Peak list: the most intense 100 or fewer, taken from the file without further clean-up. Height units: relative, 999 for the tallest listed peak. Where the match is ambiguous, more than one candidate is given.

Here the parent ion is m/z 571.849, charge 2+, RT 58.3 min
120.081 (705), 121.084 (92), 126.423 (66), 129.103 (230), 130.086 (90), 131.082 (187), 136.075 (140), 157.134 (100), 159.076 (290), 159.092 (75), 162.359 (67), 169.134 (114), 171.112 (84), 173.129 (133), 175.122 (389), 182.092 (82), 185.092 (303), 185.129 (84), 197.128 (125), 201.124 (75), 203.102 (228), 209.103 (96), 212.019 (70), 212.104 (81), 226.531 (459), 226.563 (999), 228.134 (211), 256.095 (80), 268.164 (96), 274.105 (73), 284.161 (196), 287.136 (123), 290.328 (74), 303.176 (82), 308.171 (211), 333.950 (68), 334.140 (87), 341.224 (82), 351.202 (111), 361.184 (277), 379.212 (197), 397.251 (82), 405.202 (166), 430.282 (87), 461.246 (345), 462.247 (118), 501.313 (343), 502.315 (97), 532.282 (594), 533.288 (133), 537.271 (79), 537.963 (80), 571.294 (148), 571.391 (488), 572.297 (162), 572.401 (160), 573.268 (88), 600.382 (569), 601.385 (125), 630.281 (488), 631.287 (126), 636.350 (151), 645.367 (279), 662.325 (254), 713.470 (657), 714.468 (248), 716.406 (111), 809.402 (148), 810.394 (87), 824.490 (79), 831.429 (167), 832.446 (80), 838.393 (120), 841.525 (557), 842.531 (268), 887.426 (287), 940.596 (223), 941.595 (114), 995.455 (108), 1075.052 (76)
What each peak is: y1 +R 175.12; y4 +AIA 430.28; y5 +A 501.31; y6 +V 600.38; y7 +L 713.47; y8 +Q 841.53; y9 +V 940.60; b2 +TT 203.10; y8-NH3 824.49; b2-H2O 185.09; b3-H2O 284.16; y5 M+1 502.32; y6 M+1 601.39; y7 M+1 714.47; y8 M+1 842.53; y9 M+1 941.60
Candidates:
- TTVQLVAAIAR, probability 0.99
Formula: C50H91N15O15
Calculated monoisotopic mass: 1141.6819 Da
Explained intensity: 28%
Bond coverage: 7 of 10
Precursor neutral mass: 1141.683 Da

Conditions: Source species: Fomitopsis pinicola. The proteins underwent trypsin digestion. Acquired on Orbitrap Exploris 480.